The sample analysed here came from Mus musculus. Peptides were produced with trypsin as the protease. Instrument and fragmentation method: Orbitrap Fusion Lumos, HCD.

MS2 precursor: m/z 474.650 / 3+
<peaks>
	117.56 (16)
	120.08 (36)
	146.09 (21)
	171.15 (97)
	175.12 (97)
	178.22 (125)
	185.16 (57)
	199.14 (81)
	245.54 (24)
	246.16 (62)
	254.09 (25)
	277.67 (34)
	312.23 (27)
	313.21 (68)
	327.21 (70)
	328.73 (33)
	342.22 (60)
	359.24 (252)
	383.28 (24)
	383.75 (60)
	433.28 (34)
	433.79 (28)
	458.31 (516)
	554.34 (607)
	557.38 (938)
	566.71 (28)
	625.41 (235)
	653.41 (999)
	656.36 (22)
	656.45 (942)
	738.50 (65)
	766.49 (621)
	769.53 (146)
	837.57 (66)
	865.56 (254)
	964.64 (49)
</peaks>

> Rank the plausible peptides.
* RLLGNVLVVVLAR | 0.99

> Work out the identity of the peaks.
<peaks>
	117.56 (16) [n/a]
	120.08 (36) [n/a]
	146.09 (21) [n/a]
	171.15 (97) [int VV-CO]
	175.12 (97) [y1]
	178.22 (125) [n/a]
	185.16 (57) [n/a]
	199.14 (81) [int VV]
	245.54 (24) [n/a]
	246.16 (62) [y2]
	254.09 (25) [n/a]
	277.67 (34) [b5^2]
	312.23 (27) [int VLV]
	313.21 (68) [n/a]
	327.21 (70) [b6^2]
	328.73 (33) [y6^2]
	342.22 (60) [y3-NH3]
	359.24 (252) [y3]
	383.28 (24) [b3]
	383.75 (60) [b7^2]
	433.28 (34) [b8^2]
	433.79 (28) [n/a]
	458.31 (516) [y4]
	554.34 (607) [b5]
	557.38 (938) [y5]
	566.71 (28) [n/a]
	625.41 (235) [a6]
	653.41 (999) [b6]
	656.36 (22) [n/a]
	656.45 (942) [y6]
	738.50 (65) [a7]
	766.49 (621) [b7]
	769.53 (146) [y7]
	837.57 (66) [a8]
	865.56 (254) [b8]
	964.64 (49) [b9]
</peaks>

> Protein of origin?
Hemoglobin fetal subunit beta (P02081, Bos taurus), residues 103 to 115.

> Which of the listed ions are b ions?
b3, b5, b6, b7, b8 and b9.

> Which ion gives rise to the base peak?
The ion b6 accounts for m/z 653.41: the first 6 residues (RLLGNV), charge 1+.

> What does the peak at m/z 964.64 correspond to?
The peak at m/z 964.64 is the ion b9, which here means the first 9 residues (RLLGNVLVV), charge 1+.